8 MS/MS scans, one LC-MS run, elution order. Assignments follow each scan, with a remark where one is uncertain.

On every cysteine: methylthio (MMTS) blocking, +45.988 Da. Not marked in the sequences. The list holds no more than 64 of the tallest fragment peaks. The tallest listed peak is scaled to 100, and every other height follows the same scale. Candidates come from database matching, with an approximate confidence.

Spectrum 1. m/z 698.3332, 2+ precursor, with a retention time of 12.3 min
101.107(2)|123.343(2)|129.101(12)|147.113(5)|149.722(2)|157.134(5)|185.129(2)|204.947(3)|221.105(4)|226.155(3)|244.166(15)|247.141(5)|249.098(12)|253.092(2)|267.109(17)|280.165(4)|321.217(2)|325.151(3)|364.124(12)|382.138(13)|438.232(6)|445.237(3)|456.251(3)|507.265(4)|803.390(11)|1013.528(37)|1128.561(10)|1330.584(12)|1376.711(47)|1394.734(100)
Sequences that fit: {"EHDPIGDSVSNPK picked at isotope +1": "99%"}
Share of listed intensity explained: 44% | Observed mass: 1394.652 Da (M+1 peak)
Assigned peaks:
101.107(2) [imm. K]|123.343(2) [?]|129.101(12) [y1-18]|147.113(5) [y1]|149.722(2) [?]|157.134(5) [?]|185.129(2) [?]|204.947(3) [?]|221.105(4) [?]|226.155(3) [y2-18]|244.166(15) [y2]|247.141(5) [?]|249.098(12) [b2-18]|253.092(2) [?]|267.109(17) [b2]|280.165(4) [?]|321.217(2) [?]|325.151(3) [b6^2+]|364.124(12) [b3-18]|382.138(13) [b3]|438.232(6) [?]|445.237(3) [y4]|456.251(3) [?]|507.265(4) [y10^2+]|803.390(11) [y8]|1013.528(37) [y10]|1128.561(10) [y11]|1330.584(12) [?]|1376.711(47) [?]|1394.734(100) [?]

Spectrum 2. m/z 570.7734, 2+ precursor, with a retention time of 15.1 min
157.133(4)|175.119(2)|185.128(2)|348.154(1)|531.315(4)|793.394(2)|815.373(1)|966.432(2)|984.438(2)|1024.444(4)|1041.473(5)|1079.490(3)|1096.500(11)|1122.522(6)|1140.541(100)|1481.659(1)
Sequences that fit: {"VPETQFQNR with a sodium ion in place of a proton (+21.982 Da) (unlocalised)": "40%"}
Observed mass: 1139.532 Da
Assigned peaks:
157.133(4) [?]|175.119(2) [y1]|185.128(2) [?]|348.154(1) [b3]|531.315(4) [?]|793.394(2) [y6]|815.373(1) [?]|966.432(2) [b8]|984.438(2) [?]|1024.444(4) [y8-17]|1041.473(5) [y8]|1079.490(3) [?]|1096.500(11) [?]|1122.522(6) [?]|1140.541(100) [precursor]|1481.659(1) [?]

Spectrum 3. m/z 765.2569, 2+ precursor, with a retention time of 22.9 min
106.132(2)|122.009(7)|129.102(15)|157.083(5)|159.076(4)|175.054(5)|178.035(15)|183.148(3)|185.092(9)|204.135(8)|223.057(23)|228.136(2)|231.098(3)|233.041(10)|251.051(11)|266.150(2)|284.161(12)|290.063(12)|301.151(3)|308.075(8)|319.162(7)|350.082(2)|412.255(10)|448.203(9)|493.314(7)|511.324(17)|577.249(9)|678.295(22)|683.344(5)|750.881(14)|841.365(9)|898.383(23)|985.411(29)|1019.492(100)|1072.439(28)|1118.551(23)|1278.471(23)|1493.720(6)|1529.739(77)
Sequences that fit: {"CTGCSSGYTEEDGK picked at isotope +1": "99%"}
Share of listed intensity explained: 46% | Observed mass: 1528.499 Da (M+1 peak)
Assigned peaks:
106.132(2) [?]|122.009(7) [a1]|129.102(15) [y1-18]|157.083(5) [?]|159.076(4) [internal-TG]|175.054(5) [?]|178.035(15) [?]|183.148(3) [?]|185.092(9) [?]|204.135(8) [y2]|223.057(23) [a2]|228.136(2) [?]|231.098(3) [internal-TE]|233.041(10) [b2-18]|251.051(11) [b2]|266.150(2) [?]|284.161(12) [?]|290.063(12) [b3-18]|301.151(3) [y3-18]|308.075(8) [b3]|319.162(7) [y3]|350.082(2) [?]|412.255(10) [?]|448.203(9) [y4]|493.314(7) [?]|511.324(17) [?]|577.249(9) [y5]|678.295(22) [y6]|683.344(5) [?]|750.881(14) [?]|841.365(9) [y7]|898.383(23) [y8]|985.411(29) [y9]|1019.492(100) [?]|1072.439(28) [y10]|1118.551(23) [?]|1278.471(23) [y12]|1493.720(6) [?]|1529.739(77) [?]

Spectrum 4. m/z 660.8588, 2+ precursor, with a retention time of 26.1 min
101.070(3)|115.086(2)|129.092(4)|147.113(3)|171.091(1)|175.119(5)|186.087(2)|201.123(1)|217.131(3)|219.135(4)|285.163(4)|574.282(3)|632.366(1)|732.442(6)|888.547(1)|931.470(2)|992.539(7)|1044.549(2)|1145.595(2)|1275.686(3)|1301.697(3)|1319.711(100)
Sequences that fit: {"SGGTERPFVLTR picked at isotope +1": "90%"}
Share of listed intensity explained: 74% | Observed mass: 1319.703 Da (M+1 peak)
Assigned peaks:
101.070(3) [?]|115.086(2) [?]|129.092(4) [?]|147.113(3) [?]|171.091(1) [?]|175.119(5) [y1]|186.087(2) [?]|201.123(1) [?]|217.131(3) [?]|219.135(4) [?]|285.163(4) [?]|574.282(3) [?]|632.366(1) [?]|732.442(6) [y6]|888.547(1) [y7]|931.470(2) [b9]|992.539(7) [?]|1044.549(2) [b10]|1145.595(2) [b11]|1275.686(3) [?]|1301.697(3) [?]|1319.711(100) [precursor]

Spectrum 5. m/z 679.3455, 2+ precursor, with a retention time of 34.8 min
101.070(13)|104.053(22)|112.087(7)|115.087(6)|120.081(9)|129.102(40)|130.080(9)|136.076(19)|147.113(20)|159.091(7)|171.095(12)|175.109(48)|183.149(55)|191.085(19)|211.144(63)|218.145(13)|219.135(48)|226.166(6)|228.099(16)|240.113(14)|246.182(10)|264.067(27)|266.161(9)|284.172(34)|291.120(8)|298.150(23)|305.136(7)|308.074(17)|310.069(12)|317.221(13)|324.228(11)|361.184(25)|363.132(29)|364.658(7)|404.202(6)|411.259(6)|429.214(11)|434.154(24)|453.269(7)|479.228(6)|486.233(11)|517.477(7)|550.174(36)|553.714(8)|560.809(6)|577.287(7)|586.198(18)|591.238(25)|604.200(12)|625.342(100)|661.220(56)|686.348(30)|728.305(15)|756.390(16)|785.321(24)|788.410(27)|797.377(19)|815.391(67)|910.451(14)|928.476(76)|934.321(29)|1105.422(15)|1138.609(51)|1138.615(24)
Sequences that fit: {"MSPLIETVSDHK picked at isotope +1": "99%"}
Share of listed intensity explained: 31% | Observed mass: 1356.676 Da (M+1 peak)
Assigned peaks:
101.070(13) [?]|104.053(22) [imm. M]|112.087(7) [?]|115.087(6) [?]|120.081(9) [?]|129.102(40) [y1-18]|130.080(9) [?]|136.076(19) [?]|147.113(20) [y1]|159.091(7) [?]|171.095(12) [?]|175.109(48) [?]|183.149(55) [?]|191.085(19) [a2]|211.144(63) [?]|218.145(13) [?]|219.135(48) [?]|226.166(6) [?]|228.099(16) [?]|240.113(14) [?]|246.182(10) [?]|264.067(27) [?]|266.161(9) [y2-18]|284.172(34) [y2]|291.120(8) [?]|298.150(23) [?]|305.136(7) [?]|308.074(17) [?]|310.069(12) [?]|317.221(13) [?]|324.228(11) [internal-PLI]|361.184(25) [?]|363.132(29) [?]|364.658(7) [?]|404.202(6) [?]|411.259(6) [internal-SPLI]|429.214(11) [b4]|434.154(24) [?]|453.269(7) [internal-PLIE]|479.228(6) [?]|486.233(11) [y4]|517.477(7) [?]|550.174(36) [?]|553.714(8) [?]|560.809(6) [y10-18^2+]|577.287(7) [?]|586.198(18) [?]|591.238(25) [?]|604.200(12) [?]|625.342(100) [?]|661.220(56) [?]|686.348(30) [y6]|728.305(15) [?]|756.390(16) [?]|785.321(24) [?]|788.410(27) [?]|797.377(19) [y7-18]|815.391(67) [y7]|910.451(14) [?]|928.476(76) [y8]|934.321(29) [?]|1105.422(15) [?]|1138.609(51) [y10]|1138.615(24) [?]

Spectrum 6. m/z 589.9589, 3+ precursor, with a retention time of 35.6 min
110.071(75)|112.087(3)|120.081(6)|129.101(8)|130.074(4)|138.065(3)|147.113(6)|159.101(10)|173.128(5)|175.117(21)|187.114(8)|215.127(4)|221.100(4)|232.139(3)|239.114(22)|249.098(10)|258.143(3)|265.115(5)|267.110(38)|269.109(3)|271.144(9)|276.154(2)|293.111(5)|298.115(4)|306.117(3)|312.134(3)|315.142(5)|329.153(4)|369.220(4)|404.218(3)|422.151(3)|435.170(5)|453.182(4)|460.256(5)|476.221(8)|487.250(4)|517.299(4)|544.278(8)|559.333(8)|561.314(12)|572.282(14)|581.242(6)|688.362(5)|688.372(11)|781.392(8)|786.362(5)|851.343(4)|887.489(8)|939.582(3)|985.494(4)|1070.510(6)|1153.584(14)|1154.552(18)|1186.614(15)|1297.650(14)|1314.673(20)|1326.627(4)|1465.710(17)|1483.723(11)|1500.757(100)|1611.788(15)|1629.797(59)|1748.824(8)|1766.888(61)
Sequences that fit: {"HEWQVNGLDEIRDR picked at isotope +1": "99%"}
Share of listed intensity explained: 60% | Observed mass: 1766.855 Da (M+1 peak)
Assigned peaks:
110.071(75) [imm. H]|112.087(3) [imm. R-17]|120.081(6) [?]|129.101(8) [?]|130.074(4) [?]|138.065(3) [?]|147.113(6) [?]|159.101(10) [?]|173.128(5) [?]|175.117(21) [y1]|187.114(8) [?]|215.127(4) [?]|221.100(4) [?]|232.139(3) [?]|239.114(22) [a2]|249.098(10) [b2-18]|258.143(3) [?]|265.115(5) [?]|267.110(38) [b2]|269.109(3) [?]|271.144(9) [?]|276.154(2) [?]|293.111(5) [?]|298.115(4) [?]|306.117(3) [?]|312.134(3) [?]|315.142(5) [internal-WQ]|329.153(4) [?]|369.220(4) [?]|404.218(3) [?]|422.151(3) [?]|435.170(5) [b3-18]|453.182(4) [b3]|460.256(5) [?]|476.221(8) [?]|487.250(4) [y8^2+]|517.299(4) [?]|544.278(8) [y9^2+]|559.333(8) [y4]|561.314(12) [?]|572.282(14) [?]|581.242(6) [b4]|688.362(5) [?]|688.372(11) [y5]|781.392(8) [?]|786.362(5) [y6-17]|851.343(4) [?]|887.489(8) [?]|939.582(3) [?]|985.494(4) [?]|1070.510(6) [y9-17]|1153.584(14) [?]|1154.552(18) [?]|1186.614(15) [y10]|1297.650(14) [y11-17]|1314.673(20) [y11]|1326.627(4) [?]|1465.710(17) [?]|1483.723(11) [y12-17]|1500.757(100) [y12]|1611.788(15) [y13-18]|1629.797(59) [y13]|1748.824(8) [?]|1766.888(61) [?]

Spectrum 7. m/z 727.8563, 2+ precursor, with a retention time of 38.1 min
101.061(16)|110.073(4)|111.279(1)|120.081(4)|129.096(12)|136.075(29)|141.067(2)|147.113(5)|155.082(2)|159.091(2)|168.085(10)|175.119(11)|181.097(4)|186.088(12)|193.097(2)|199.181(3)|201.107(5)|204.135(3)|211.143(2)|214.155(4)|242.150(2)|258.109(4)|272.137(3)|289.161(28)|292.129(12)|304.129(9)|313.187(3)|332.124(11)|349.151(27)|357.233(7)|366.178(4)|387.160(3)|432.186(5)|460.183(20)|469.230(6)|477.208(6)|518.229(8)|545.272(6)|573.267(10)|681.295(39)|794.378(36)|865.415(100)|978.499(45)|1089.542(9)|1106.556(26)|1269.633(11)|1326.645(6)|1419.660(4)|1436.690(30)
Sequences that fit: {"QGYQIAIYNDNR": "99%"}
Share of listed intensity explained: 76% | Observed mass: 1453.698 Da
Assigned peaks:
101.061(16) [?]|110.073(4) [?]|111.279(1) [?]|120.081(4) [?]|129.096(12) [?]|136.075(29) [imm. Y]|141.067(2) [?]|147.113(5) [?]|155.082(2) [?]|159.091(2) [?]|168.085(10) [?]|175.119(11) [y1]|181.097(4) [?]|186.088(12) [b2]|193.097(2) [?]|199.181(3) [?]|201.107(5) [?]|204.135(3) [?]|211.143(2) [?]|214.155(4) [internal-QI-28]|242.150(2) [internal-QI]|258.109(4) [?]|272.137(3) [y2-17]|289.161(28) [y2]|292.129(12) [internal-YQ]|304.129(9) [?]|313.187(3) [internal-QIA]|332.124(11) [b3-17]|349.151(27) [b3]|357.233(7) [?]|366.178(4) [?]|387.160(3) [y3-17]|432.186(5) [?]|460.183(20) [b4-17]|469.230(6) [?]|477.208(6) [b4]|518.229(8) [y4]|545.272(6) [y9-17^2+]|573.267(10) [b5-17]|681.295(39) [y5]|794.378(36) [y6]|865.415(100) [y7]|978.499(45) [y8]|1089.542(9) [y9-17]|1106.556(26) [y9]|1269.633(11) [y10]|1326.645(6) [y11]|1419.660(4) [?]|1436.690(30) [?]

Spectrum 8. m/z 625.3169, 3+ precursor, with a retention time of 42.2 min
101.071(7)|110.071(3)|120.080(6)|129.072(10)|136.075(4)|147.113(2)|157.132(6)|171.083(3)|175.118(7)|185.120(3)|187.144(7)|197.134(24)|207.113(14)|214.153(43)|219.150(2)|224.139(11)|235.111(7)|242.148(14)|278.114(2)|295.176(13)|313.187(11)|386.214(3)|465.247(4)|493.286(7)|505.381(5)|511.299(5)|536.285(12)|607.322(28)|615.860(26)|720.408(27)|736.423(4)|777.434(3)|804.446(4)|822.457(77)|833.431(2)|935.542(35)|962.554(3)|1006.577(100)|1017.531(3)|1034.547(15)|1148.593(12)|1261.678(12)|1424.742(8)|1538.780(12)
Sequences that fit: {"SFVN(+0.98)YLNPSNPPRPGGR picked at isotope +1": "80%", "SFVNYLNPSNPPRPGGR picked at isotope +2": "5%"}
Observed mass: 1872.929 Da (M+1 peak)
Assigned peaks (best match):
101.071(7) [?]|110.071(3) [?]|120.080(6) [imm. F]|129.072(10) [?]|136.075(4) [imm. Y]|147.113(2) [?]|157.132(6) [?]|171.083(3) [?]|175.118(7) [y1]|185.120(3) [?]|187.144(7) [?]|197.134(24) [?]|207.113(14) [a2]|214.153(43) [?]|219.150(2) [?]|224.139(11) [?]|235.111(7) [b2]|242.148(14) [?]|278.114(2) [?]|295.176(13) [?]|313.187(11) [?]|386.214(3) [y4]|465.247(4) [?]|493.286(7) [?]|505.381(5) [?]|511.299(5) [?]|536.285(12) [?]|607.322(28) [?]|615.860(26) [?]|720.408(27) [?]|736.423(4) [y7]|777.434(3) [?]|804.446(4) [?]|822.457(77) [?]|833.431(2) [y8-17]|935.542(35) [?]|962.554(3) [?]|1006.577(100) [?]|1017.531(3) [y10-17]|1034.547(15) [y10]|1148.593(12) [y11]|1261.678(12) [y12]|1424.742(8) [y13]|1538.780(12) [?]

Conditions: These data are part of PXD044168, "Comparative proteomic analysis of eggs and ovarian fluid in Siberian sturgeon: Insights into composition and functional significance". The material is from Acipenser baerii. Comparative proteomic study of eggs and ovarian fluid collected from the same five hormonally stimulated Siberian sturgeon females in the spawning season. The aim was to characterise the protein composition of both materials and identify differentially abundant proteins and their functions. Egg proteins extracted in urea/CHAPS lysis buffer; FASP digestion with TCEP/MMTS and trypsin; Evosep One 88 min gradient on C18 AQ column; Orbitrap Exploris 480 data-dependent acquisition, top 40, HCD NCE 30%. Digestion was done with trypsin. Instrument of acquisition: Orbitrap Exploris 480.